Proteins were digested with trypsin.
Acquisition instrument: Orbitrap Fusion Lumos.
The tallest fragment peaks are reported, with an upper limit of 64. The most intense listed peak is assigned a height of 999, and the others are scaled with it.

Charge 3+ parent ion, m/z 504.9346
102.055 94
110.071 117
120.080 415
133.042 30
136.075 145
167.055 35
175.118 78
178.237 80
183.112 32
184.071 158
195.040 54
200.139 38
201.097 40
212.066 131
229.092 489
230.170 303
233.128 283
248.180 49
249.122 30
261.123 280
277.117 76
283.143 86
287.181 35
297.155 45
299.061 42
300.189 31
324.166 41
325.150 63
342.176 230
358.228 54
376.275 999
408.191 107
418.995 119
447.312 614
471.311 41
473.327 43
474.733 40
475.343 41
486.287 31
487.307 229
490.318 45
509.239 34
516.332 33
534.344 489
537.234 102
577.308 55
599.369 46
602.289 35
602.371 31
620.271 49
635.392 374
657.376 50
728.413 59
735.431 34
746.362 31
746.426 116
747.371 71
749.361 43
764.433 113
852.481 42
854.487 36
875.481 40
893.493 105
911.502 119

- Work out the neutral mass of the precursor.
  Mass (neutral) 1511.782 Da, computed as (m/z − 1.00728) × 3.

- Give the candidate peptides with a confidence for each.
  {"NNIPYFETSAK(tmt)": 0.99}

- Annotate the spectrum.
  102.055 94 immonium E
110.071 117 unassigned
120.080 415 immonium F
133.042 30 unassigned
136.075 145 immonium Y
167.055 35 unassigned
175.118 78 unassigned
178.237 80 unassigned
183.112 32 unassigned
184.071 158 unassigned
195.040 54 unassigned
200.139 38 unassigned
201.097 40 a2
212.066 131 b2-NH3
229.092 489 b2
230.170 303 intact tag
233.128 283 internal-PY-CO
248.180 49 unassigned
249.122 30 internal-FE-CO
261.123 280 internal-PY
277.117 76 internal-FE
283.143 86 unassigned
287.181 35 unassigned
297.155 45 unassigned
299.061 42 unassigned
300.189 31 unassigned
324.166 41 b3-H2O
325.150 63 b3-NH3
342.176 230 b3
358.228 54 unassigned
376.275 999 y1
408.191 107 internal-PYF
418.995 119 unassigned
447.312 614 y2
471.311 41 unassigned
473.327 43 unassigned
474.733 40 unassigned
475.343 41 unassigned
486.287 31 unassigned
487.307 229 unassigned
490.318 45 unassigned
509.239 34 unassigned
516.332 33 y3-H2O
534.344 489 y3
537.234 102 internal-PYFE
577.308 55 y8-H2O 2+
599.369 46 unassigned
602.289 35 b5
602.371 31 unassigned
620.271 49 unassigned
635.392 374 y4
657.376 50 unassigned
728.413 59 unassigned
735.431 34 unassigned
746.362 31 unassigned
746.426 116 y5-H2O
747.371 71 unassigned
749.361 43 b6
764.433 113 y5
852.481 42 unassigned
854.487 36 unassigned
875.481 40 unassigned
893.493 105 y6-H2O
911.502 119 y6